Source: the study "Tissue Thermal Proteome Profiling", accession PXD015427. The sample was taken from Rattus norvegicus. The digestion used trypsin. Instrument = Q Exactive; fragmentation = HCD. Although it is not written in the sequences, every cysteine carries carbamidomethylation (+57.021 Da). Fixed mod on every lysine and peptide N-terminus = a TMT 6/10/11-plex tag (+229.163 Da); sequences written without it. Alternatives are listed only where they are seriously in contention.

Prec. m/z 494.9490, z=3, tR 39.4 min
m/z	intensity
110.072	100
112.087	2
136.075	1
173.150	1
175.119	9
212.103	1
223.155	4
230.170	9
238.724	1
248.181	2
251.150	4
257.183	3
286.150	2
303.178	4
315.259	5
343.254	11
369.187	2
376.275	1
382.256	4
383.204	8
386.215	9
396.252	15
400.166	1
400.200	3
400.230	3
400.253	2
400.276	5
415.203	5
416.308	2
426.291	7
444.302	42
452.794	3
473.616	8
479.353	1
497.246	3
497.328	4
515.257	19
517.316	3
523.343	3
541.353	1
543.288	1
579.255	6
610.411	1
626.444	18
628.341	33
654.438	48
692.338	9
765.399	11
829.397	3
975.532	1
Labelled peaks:
y1 +R 175.119
y2 +Q 303.178
y4 +EM(+15.99) 579.255
y5 +L 692.338
y6 +H 829.397
y6++ 415.203
b1 +L 343.254
b2 +T 444.302
b3 +P 541.353
b4 +L 654.438
b5++ +H 396.252
b6++ +L 452.794
b7++ +E 517.316
y2-NH3 286.150
y3-CH4SO 386.215
y4-CH4SO 515.257
y5-CH4SO 628.341
y6-CH4SO 765.399
y6-CH4SO++ 383.204
y8-CH4SO 975.532
b2-H2O 426.291
b3-H2O 523.343
a1 315.259
a2 416.308
a4 626.444
precursor-CH4SO+++ 473.616
internal LH-CO 223.155
internal LH 251.150
imm. H 110.072
imm. R-NH3 112.087
cleaved tag 230.170
Candidate: LTPLHLEM(+15.99)QR
Posterior probability: 0.99
Mods: oxidation on M8
Monoisotopic mass: 1481.8227 Da
Error: +1.6 ppm
Intensity explained: 91%
Bond coverage: 9 of 9
Observed mass: 1481.825 Da
Residues the ladder does not order: none